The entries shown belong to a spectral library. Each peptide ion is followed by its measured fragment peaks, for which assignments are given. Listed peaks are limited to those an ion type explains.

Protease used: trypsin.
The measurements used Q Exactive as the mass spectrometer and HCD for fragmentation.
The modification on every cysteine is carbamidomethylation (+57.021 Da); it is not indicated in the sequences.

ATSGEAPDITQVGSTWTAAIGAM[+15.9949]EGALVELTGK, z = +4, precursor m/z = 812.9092
230.114 19 internal TQ
242.114 15 b3-H2O
242.150 8 internal AIG
244.129 17 internal VGS
258.109 10 internal GEA
274.103 19 internal SGE
276.102 9 internal GAM[+15.9949]
277.085 16 internal M[+15.9949]E
284.124 8 internal APD
288.134 9 internal TW
299.135 10 b4-H2O
305.182 48 y3
326.171 14 internal PDI
345.140 17 internal SGEA
405.144 13 internal GAM[+15.9949]E
418.266 32 y4
427.219 10 internal PDIT
428.178 20 b5-H2O
430.209 9 internal WTAA
446.188 30 b5
499.215 35 b6-H2O
517.226 48 b6
529.296 8 y5-H2O
547.309 60 y5
555.278 17 internal PDITQ
582.305 10 y11++
646.377 55 y6
654.347 17 internal PDITQV
702.874 15 y14++
729.305 20 b8
759.460 36 y7
824.374 11 b9-H2O
830.498 23 y8
842.388 35 b9
887.521 60 y9
925.424 9 b10-H2O
943.436 11 b10
1016.564 45 y10
1053.486 11 b11-H2O
1071.496 26 b11
1163.599 26 y11
1234.637 20 y12
1291.657 100 y13
1404.742 22 y14
1475.779 17 y15
1546.812 9 y16
How sure: confident

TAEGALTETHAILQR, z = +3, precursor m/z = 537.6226
145.097 100 a2
155.082 5 b2-H2O
173.092 64 b2
175.119 14 y1
183.076 4 internal AE-H2O
187.071 12 internal EG
187.144 4 internal LT-CO
197.129 5 internal LT-H2O
201.087 17 internal AE
203.103 6 internal TE-CO
213.087 4 internal TE-H2O
215.139 7 internal LT
231.098 8 internal TE
240.098 4 internal AEG-H2O
242.150 6 internal LQ
258.108 21 internal AEG
302.135 4 b3
303.178 7 y2
343.198 4 internal GALT
369.225 11 y6++
416.262 16 y3
419.748 11 y7++
475.265 5 y8-H2O++
484.271 6 y8++
525.788 5 y9-H2O++
529.346 14 y4
534.794 25 y9++
591.336 12 y10++
600.383 29 y5
626.855 4 y11++
655.365 19 y12++
710.880 10 y13-H2O++
711.382 10 y13-H2O++ isotope
719.886 13 y13++
737.442 24 y6
838.491 23 y7
967.533 20 y8
1068.580 26 y9
1181.659 4 y10
How sure: confident

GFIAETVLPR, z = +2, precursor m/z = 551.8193
84.045 3 immonium E-H2O
86.097 42 immonium L/I
102.055 2 immonium E
112.087 1 immonium R-NH3
120.081 17 immonium F
157.133 2 internal IA-CO
173.128 2 internal TV-CO
175.119 5 y1
177.102 100 a2
185.128 2 internal IA
201.087 2 internal AE
201.123 3 internal TV
255.145 8 y2-NH3
272.171 8 y2
284.124 1 internal AET-H2O
290.186 71 a3
302.134 2 internal AET
318.181 9 b3
368.229 2 y3-NH3
385.255 3 y3
389.218 3 b4
401.203 2 internal AETV
484.323 3 y4
585.372 12 y5
696.406 1 y6-H2O
714.414 12 y6
767.442 2 y7-H2O
785.451 63 y7
898.535 8 y8
How sure: confident

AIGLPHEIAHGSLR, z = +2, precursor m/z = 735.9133
110.072 10 immonium H
143.118 8 internal IG-CO
157.134 31 a2
171.113 2 internal IG
175.119 14 y1
185.128 32 b2
207.124 8 internal PH-CO
235.119 43 internal PH
242.150 94 b3
267.109 4 internal HE
284.197 2 internal IGL
288.203 2 y2
327.239 24 a4
355.234 5 b4
364.161 10 internal PHE
375.235 2 y3
432.256 11 y4
477.246 5 internal LPHE
510.273 27 y9++
548.283 4 internal PHEIA
549.794 8 y10-H2O++
558.799 96 y10++
561.351 2 a6
569.315 13 y5
589.345 4 b6
615.342 3 y11++
640.352 22 y6
643.851 12 y12++
685.341 3 internal PHEIAH
700.395 2 y13++
718.389 9 b7
727.406 2 prec-NH3++
753.436 25 y7
831.473 2 b8
864.470 2 y8-H2O
882.479 35 y8
1019.538 17 y9
1098.580 2 y10-H2O
1099.568 5 y10-NH3
1116.591 100 y10
1286.697 7 y12
How sure: confident